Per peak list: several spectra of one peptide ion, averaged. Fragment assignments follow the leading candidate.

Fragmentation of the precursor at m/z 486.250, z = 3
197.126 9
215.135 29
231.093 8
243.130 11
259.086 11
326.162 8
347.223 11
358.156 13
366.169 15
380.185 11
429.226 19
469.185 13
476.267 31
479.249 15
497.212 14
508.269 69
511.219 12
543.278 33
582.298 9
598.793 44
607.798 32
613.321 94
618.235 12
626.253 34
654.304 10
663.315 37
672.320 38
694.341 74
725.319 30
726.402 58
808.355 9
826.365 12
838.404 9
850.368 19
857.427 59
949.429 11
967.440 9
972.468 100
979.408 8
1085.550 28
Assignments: 347.223: y3 | 476.267: y4 | 613.321: y5 | 726.402: y6 | 429.226: y7++ | 972.468: y8 | 1085.550: y9 | 543.278: y9++ | 607.798: y10++ | 672.320: y11++ | 243.130: b2 | 598.793: y10-H2O++ | 663.315: y11-H2O++ | 215.135: a2 | 231.093: internal-EE-CO | 259.086: internal-EE | 358.156: internal-EID | 366.169: internal-HEV | 380.185: internal-LHE | 479.249: internal-LHEV | 497.212: internal-DMLH | 511.219: internal-MLHE
What it could be:
  LEEIDMLHEVTK (99%)
Monoisotopic mass: 1455.7279 Da
Intensity explained: 62%
Bond coverage: 9 of 11
Residues the ladder does not order: V10-K12

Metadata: Source organism: Zea mays. Which fragmentation method? CID.